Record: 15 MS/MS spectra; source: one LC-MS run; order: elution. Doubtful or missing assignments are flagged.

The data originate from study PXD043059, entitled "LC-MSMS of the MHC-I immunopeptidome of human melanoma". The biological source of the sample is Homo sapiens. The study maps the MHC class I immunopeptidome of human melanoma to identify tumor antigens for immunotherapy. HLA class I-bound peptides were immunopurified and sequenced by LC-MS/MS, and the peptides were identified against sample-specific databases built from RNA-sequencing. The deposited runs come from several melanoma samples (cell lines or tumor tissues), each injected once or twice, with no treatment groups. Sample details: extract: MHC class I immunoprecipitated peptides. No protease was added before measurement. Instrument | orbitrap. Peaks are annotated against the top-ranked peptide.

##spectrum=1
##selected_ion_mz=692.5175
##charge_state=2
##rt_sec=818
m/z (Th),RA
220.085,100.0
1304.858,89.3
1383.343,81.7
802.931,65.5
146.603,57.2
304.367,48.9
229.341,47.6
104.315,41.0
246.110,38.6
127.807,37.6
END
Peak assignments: no assignments
Peptide matches: not identified

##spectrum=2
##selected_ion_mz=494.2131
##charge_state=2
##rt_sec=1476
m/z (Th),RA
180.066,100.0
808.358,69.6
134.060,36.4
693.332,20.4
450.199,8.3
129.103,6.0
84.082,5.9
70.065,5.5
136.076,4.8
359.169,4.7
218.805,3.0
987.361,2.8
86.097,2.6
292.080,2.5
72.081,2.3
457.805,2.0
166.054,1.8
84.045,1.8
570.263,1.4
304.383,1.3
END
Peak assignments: no assignments
Peptide matches: none found

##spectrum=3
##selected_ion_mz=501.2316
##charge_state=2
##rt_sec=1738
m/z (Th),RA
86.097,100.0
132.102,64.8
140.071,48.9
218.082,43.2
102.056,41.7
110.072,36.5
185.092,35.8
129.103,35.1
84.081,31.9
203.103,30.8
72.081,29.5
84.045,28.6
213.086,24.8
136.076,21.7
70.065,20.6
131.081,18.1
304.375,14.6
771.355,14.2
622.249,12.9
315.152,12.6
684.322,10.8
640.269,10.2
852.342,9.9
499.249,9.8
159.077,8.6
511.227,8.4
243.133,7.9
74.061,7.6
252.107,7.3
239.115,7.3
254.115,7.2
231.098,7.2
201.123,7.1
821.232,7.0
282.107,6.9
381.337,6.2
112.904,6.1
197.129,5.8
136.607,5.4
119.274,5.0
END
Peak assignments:
132.102 y1 +L
499.249 y4 +HTE
684.322 y6 +AN
771.355 y7 +S
231.098 b2 +ET
640.269 b6
243.133 y2-H2O
213.086 b2-H2O
622.249 b6-H2O
852.342 b8-H2O
102.056 a1
203.103 a2
131.081 internal-SA-CO
159.077 internal-SA
239.115 internal-HT
252.107 internal-NH
74.061 imm(T)
84.045 imm(E-H2O)
86.097 imm(L/I)
110.072 imm(H)
Peptide matches:
1. ETSANHTEL [95%]

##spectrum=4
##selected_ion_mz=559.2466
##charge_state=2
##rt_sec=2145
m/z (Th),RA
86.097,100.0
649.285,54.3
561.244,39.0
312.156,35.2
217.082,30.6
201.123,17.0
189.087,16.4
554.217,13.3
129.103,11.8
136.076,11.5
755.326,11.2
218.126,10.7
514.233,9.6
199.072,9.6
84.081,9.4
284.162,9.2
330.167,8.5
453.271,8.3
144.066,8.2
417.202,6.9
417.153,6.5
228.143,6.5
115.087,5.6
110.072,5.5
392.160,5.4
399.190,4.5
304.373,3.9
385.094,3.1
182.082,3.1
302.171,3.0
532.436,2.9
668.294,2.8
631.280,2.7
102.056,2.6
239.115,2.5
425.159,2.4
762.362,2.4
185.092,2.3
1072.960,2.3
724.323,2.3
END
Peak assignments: no assignments
Peptide matches: none found

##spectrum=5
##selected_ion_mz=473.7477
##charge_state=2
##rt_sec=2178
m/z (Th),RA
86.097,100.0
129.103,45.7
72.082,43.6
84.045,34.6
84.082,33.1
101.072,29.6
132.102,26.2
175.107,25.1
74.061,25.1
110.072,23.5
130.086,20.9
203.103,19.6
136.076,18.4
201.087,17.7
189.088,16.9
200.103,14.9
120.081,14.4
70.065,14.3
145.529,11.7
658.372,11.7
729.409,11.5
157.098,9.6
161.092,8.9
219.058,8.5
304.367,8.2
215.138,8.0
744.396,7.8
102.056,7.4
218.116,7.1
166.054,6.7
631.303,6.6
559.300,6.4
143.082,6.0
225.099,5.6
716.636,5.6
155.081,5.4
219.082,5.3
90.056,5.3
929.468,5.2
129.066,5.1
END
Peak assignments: no assignments
Peptide matches: unidentified

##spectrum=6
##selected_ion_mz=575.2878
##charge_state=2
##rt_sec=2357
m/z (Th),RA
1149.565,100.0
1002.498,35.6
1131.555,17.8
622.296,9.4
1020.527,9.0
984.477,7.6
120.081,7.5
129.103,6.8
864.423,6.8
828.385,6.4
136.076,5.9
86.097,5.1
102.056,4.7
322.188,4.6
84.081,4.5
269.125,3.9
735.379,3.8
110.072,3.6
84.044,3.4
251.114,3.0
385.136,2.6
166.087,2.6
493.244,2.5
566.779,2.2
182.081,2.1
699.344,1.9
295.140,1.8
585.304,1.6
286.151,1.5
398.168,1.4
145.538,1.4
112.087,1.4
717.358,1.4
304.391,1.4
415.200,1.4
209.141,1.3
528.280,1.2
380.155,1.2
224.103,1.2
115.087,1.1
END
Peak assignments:
166.087 y1 +F
322.188 y2 +R
735.379 y6
864.423 y7 +E
1020.527 y8 +R
286.151 b2 +ER
415.200 b3 +E
828.385 b7
984.477 b8 +R
269.125 b2-NH3
398.168 b3-NH3
102.056 a1
566.779 prec-NH3++
1149.565 prec
84.044 imm(E-H2O)
112.087 imm(R-NH3)
120.081 imm(F)
Peptide matches:
1. EREQGEVRF [90%]

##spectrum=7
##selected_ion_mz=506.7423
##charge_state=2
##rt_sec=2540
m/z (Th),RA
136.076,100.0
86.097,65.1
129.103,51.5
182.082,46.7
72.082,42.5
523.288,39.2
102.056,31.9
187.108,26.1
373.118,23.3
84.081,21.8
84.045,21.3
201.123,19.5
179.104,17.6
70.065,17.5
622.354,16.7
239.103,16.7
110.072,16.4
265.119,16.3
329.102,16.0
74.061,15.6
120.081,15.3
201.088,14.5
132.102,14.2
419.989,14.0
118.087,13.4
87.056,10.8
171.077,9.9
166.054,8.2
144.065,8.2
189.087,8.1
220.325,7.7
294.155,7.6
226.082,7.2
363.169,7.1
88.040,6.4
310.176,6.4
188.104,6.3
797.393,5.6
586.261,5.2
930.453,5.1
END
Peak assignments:
182.082 y1 +Y
239.103 y2 +G
523.288 y5 +KVG
622.354 y6 +V
226.082 b2-H2O
373.118 b3-H2O
102.056 a1
72.082 imm(V)
84.045 imm(E-H2O)
84.081 imm(K-NH3)
87.056 imm(N)
136.076 imm(Y)
Peptide matches:
1. ENM(+15.99)VKVGGY [85%]

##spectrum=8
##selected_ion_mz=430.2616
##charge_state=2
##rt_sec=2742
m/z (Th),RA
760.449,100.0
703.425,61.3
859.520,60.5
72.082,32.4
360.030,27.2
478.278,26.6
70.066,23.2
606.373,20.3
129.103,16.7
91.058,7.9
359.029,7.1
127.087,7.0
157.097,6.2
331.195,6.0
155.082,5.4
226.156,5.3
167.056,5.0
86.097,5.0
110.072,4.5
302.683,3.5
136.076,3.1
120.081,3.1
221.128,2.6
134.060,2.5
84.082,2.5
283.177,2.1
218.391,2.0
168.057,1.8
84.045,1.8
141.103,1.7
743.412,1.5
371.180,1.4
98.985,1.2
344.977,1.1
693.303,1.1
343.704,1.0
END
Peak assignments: no assignments
Peptide matches: no confident match

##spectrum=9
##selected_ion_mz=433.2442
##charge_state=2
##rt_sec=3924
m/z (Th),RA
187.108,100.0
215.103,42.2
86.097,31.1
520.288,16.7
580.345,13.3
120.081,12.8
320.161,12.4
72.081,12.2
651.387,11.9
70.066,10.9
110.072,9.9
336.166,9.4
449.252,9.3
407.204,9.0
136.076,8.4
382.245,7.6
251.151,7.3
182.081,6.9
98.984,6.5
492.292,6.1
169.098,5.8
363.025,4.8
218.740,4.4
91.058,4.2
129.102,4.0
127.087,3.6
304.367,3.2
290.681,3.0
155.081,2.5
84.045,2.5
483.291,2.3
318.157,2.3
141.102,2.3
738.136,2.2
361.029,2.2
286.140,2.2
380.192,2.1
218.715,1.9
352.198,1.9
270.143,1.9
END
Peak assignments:
382.245 y3 +HIL
483.291 y4 +T
580.345 y5 +P
651.387 y6 +A
215.103 b2 +DV
286.140 b3 +A
187.108 a2
141.102 internal-AP-CO
169.098 internal-AP
251.151 internal-HI
270.143 internal-APT
318.157 internal-PTH-H2O
336.166 internal-PTH
352.198 internal-THI
407.204 internal-APTH
449.252 internal-PTHI
70.066 imm(P)
72.081 imm(V)
86.097 imm(L/I)
110.072 imm(H)
Peptide matches:
1. DVAPTHIL [80%]

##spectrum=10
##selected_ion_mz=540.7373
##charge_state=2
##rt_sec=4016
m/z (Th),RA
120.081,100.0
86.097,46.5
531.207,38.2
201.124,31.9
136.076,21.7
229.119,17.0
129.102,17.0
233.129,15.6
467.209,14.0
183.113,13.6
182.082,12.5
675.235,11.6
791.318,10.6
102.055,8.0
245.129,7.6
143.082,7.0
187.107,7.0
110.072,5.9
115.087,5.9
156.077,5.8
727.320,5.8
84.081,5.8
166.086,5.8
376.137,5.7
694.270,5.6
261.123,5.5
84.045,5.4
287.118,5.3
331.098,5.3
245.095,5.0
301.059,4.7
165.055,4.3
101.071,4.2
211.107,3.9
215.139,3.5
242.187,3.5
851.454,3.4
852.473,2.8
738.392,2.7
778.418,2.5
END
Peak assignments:
156.077 y1 +H
287.118 y2 +M
531.207 y4 +PM(+15.99)
694.270 y5 +Y
791.318 y6 +P
143.082 b2 +AA
467.209 y4-CH4SO
727.320 y6-CH4SO
115.087 a2
233.129 internal-PY-CO
245.095 internal-PM(+15.99)
245.129 internal-FP
261.123 internal-PY
376.137 internal-PM(+15.99)M
110.072 imm(H)
120.081 imm(F)
136.076 imm(Y)
Peptide matches:
1. AAFPYPM(+15.99)MH [95%]

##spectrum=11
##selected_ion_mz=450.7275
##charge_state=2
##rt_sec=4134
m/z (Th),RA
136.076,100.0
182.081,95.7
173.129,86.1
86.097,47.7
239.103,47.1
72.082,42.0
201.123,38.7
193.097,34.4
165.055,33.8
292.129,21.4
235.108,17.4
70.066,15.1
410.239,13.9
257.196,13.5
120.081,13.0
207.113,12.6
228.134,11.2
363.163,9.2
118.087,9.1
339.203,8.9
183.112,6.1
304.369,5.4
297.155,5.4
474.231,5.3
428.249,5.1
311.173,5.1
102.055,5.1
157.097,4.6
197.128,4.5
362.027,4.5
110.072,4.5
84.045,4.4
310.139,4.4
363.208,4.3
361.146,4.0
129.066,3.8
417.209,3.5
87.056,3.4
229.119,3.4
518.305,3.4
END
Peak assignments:
182.081 y1 +Y
239.103 y2 +G
310.139 y3 +A
201.123 b2 +SI
428.249 b5 +VGA
292.129 y3-H2O
183.112 b2-H2O
339.203 b4-H2O
410.239 b5-H2O
173.129 a2
129.066 internal-GA
157.097 internal-VG
207.113 internal-AY-CO
228.134 internal-VGA
235.108 internal-AY
363.163 internal-GAYA
72.082 imm(V)
86.097 imm(L/I)
136.076 imm(Y)
Peptide matches:
1. SIVGAYAGY [90%]

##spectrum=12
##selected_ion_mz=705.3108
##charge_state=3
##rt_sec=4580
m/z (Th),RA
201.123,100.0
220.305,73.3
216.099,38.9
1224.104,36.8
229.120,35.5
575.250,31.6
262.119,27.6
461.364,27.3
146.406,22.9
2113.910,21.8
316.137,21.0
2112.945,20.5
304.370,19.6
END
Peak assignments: no assignments
Peptide matches: unknown

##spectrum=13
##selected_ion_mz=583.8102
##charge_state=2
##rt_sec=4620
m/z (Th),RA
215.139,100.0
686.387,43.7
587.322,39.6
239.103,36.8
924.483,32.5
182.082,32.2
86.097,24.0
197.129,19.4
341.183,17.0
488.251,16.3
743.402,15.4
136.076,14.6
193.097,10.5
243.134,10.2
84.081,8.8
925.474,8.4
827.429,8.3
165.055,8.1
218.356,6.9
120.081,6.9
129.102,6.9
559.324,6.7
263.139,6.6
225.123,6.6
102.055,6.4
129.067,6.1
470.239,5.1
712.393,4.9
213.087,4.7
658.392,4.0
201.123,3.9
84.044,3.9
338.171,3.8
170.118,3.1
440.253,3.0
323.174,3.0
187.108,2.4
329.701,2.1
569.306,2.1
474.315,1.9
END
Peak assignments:
182.082 y1 +Y
239.103 y2 +G
338.171 y3 +V
827.429 y7
924.483 y8 +P
243.134 b2 +EI
225.123 b2-H2O
102.055 a1
215.139 a2
213.087 internal-PD
341.183 internal-PDK
488.251 internal-PDKF
587.322 internal-PDKFV
686.387 internal-PDKFVV
84.044 imm(E-H2O)
84.081 imm(K-NH3)
86.097 imm(L/I)
120.081 imm(F)
136.076 imm(Y)
Peptide matches:
1. EIPDKFVVGY [95%]

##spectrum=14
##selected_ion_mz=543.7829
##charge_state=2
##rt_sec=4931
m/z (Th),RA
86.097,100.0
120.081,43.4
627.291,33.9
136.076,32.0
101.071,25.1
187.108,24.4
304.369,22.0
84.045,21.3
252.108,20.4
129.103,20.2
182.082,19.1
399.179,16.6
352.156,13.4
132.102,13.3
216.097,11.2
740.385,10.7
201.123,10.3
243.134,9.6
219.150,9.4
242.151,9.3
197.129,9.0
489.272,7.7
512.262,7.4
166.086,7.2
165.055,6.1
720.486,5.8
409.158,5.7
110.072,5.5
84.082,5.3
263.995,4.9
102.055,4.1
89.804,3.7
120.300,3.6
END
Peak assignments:
132.102 y1 +I
252.108 b2 +NH
399.179 b3 +F
512.262 b4 +I
627.291 b5 +D
242.151 y2-H2O
243.134 y2-NH3
201.123 internal-LS
216.097 internal-SQ
489.272 internal-FIDL
84.045 imm(Q-NH3)
86.097 imm(L/I)
101.071 imm(Q)
110.072 imm(H)
120.081 imm(F)
Peptide matches:
1. NHFIDLSQI [98%]

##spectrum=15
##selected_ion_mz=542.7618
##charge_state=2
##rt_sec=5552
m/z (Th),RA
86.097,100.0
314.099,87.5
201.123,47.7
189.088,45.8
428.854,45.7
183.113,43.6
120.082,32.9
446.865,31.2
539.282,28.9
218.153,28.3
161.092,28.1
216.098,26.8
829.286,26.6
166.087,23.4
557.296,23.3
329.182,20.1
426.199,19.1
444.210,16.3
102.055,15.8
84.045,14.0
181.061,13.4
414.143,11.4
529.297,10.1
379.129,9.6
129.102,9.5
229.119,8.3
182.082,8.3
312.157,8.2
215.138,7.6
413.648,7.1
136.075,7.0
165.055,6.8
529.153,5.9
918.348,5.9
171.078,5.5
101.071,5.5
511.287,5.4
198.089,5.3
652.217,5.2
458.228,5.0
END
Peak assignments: no assignments
Peptide matches: unknown